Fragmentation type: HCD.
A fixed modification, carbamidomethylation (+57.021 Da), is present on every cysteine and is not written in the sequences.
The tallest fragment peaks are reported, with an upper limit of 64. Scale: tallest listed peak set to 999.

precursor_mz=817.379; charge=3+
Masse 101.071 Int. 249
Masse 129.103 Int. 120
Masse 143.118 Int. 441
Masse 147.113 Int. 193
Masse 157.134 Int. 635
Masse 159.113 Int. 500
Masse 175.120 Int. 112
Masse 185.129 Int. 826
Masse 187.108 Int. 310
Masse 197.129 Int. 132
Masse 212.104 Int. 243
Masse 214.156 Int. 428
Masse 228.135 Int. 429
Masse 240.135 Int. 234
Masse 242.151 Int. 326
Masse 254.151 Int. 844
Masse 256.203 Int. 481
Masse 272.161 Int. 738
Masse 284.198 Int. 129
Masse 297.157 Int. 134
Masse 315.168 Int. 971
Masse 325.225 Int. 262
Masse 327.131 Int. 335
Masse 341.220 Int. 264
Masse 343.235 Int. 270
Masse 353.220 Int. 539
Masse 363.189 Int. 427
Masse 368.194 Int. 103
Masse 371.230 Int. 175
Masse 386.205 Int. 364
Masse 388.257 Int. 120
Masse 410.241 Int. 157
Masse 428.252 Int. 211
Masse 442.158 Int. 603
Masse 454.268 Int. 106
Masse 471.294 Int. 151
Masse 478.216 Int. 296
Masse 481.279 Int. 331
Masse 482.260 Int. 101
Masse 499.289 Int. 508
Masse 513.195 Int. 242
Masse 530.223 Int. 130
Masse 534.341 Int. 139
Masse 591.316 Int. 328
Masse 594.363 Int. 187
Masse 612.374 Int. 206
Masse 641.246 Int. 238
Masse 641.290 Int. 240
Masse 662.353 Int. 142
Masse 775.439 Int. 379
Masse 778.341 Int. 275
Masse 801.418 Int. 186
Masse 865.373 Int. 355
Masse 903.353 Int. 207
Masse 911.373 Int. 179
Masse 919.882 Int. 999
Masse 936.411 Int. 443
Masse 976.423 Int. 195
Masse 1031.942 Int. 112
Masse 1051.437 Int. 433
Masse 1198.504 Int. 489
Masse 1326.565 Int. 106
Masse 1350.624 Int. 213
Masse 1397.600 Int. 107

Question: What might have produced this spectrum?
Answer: IASVQLPNDDAQFDASHYDSEK [confident]

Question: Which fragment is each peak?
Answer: 147.113 y1, 363.189 y3, 478.216 y4, 778.341 y6, 865.373 y7, 936.411 y8, 1051.437 y9, 1198.504 y10, 1326.565 y11, 1397.600 y12, 919.882 y16^2, 976.423 y17^2, 185.129 b2, 272.161 b3, 371.230 b4, 499.289 b5, 612.374 b6, 129.103 y1-18, 911.373 y16-17^2, 1031.942 y18-17^2, 254.151 b3-18, 353.220 b4-18, 481.279 b5-18, 482.260 b5-17, 594.363 b6-18, 157.134 a2, 343.235 a4, 471.294 a5, 159.113 int(SV-28), 187.108 int(SV), 212.104 int(PN), 214.156 int(QL-28), 228.135 int(VQ), 242.151 int(QL), 297.157 int(SVQ-18), 315.168 int(SVQ), 327.131 int(PND), 341.220 int(VQL), 386.205 int(ASVQ), 428.252 int(SVQL), 442.158 int(PNDD), 513.195 int(PNDDA), 101.071 Q immonium

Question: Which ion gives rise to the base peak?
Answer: The peak at m/z 919.882 comes from y16^2, that is, the last 16 residues (PNDDAQFDASHYDSEK), charge 2+.